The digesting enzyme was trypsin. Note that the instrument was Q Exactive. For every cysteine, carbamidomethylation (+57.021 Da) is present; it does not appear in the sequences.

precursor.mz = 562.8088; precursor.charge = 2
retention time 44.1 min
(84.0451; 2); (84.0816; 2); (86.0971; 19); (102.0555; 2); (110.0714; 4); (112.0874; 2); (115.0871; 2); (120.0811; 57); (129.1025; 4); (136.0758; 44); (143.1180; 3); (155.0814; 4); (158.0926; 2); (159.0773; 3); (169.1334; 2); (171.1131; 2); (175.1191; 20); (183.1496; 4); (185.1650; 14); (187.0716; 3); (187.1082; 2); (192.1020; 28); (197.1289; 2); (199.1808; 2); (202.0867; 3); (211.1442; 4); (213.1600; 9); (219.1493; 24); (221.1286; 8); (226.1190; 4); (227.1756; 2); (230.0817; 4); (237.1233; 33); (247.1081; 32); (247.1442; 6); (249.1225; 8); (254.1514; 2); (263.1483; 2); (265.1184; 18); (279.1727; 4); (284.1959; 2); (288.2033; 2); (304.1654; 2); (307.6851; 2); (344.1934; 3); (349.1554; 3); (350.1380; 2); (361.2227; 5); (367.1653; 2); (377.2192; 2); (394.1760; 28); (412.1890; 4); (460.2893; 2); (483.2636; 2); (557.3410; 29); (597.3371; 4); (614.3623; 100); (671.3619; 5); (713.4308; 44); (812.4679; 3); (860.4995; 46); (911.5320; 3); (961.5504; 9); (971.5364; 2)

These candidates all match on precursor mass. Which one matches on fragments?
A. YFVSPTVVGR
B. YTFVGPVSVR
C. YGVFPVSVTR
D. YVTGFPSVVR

YTFVGPVSVR, candidate B. Ion matches (b and y): 2 for A, 12 for B, 2 for C and 5 for D.

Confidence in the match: almost certain
Annotation:
  614.3623 y6+
  120.0811 imm F
  860.4995 y8+
  713.4308 y7+
  136.0758 imm Y
  237.1233 a2+
  247.1081 b2-H2O+
  557.3410 y5+
  394.1760 b3-H2O+
  219.1493 internal FV-CO
  175.1191 y1+
  265.1184 b2+
  961.5504 y9+
  221.1286 internal TF-CO
  249.1225 internal TF
  247.1442 internal FV
  361.2227 y3+
  155.0814 internal GP
  597.3371 y6-NH3+
  412.1890 b3+
  279.1727 y5++
  344.1934 y3-NH3+
  158.0926 y1-NH3+
  169.1334 internal PV-CO
  254.1514 internal VGP
  460.2893 y4+
  307.6851 y6++
  187.1082 internal VS
  304.1654 internal FVG
  197.1289 internal PV
  112.0874 imm R-NH3